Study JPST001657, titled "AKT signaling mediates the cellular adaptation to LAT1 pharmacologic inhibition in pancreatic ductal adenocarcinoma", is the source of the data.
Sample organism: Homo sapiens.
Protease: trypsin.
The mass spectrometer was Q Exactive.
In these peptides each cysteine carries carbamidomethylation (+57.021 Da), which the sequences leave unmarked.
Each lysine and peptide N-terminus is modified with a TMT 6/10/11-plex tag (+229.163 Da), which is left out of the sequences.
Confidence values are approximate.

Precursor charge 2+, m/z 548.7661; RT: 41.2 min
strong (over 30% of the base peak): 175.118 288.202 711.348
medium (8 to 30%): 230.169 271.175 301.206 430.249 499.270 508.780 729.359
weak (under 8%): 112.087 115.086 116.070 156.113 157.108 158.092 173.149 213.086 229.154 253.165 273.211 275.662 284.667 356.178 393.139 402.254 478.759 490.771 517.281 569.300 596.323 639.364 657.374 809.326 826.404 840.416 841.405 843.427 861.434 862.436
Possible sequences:
1) AES[Phospho]PDLR: secure
Elemental formula: C40[13C]4H75N11[15N]O18P
Monoisotopic mass: 1095.5164 Da
Bond coverage: 4 of 6
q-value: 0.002
Protein match: Pre-mRNA 3'-end-processing factor FIP1 (FIP1L1, Q6UN15)
Precursor neutral mass: 1095.518 Da
Assignments:
175.118 y1
288.202 y2
301.206 b1
430.249 b2
809.326 b5
157.108 y1-H2O
158.092 y1-NH3
271.175 y2-NH3
569.300 y5-H3PO4
499.270 b3-H3PO4
596.323 b4-H3PO4
711.348 b5-H3PO4
273.211 a1
402.254 a2
213.086 PD internal
112.087 immonium R-NH3
230.169 cleaved tag